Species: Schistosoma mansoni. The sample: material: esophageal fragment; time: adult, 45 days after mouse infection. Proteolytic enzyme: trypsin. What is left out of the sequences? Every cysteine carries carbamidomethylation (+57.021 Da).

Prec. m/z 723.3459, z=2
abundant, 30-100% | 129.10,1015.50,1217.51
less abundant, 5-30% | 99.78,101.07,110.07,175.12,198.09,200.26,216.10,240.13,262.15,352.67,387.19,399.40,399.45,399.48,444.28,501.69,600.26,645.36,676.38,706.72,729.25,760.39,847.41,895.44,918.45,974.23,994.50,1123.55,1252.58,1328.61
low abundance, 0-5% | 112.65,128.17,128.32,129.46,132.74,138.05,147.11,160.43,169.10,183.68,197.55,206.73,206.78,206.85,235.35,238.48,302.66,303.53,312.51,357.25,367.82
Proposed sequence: QSTNPASDSNSPLK
How sure: very strong, 99%
Formula: C58H96N18O25; Backbone bonds with an ion: 9 of 13; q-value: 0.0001; Measured neutral mass: 1444.677 Da; Residues whose order the peaks leave open: Q1-S2, T3-N4, S9-N10, P12-L13
Interpreted peaks: 147.11 y1, 357.25 y3, 444.28 y4, 645.36 y6, 760.39 y7, 847.41 y8, 918.45 y9, 1015.50 y10, 216.10 b2, 129.10 y1-18, 198.09 b2-18, 101.07 a1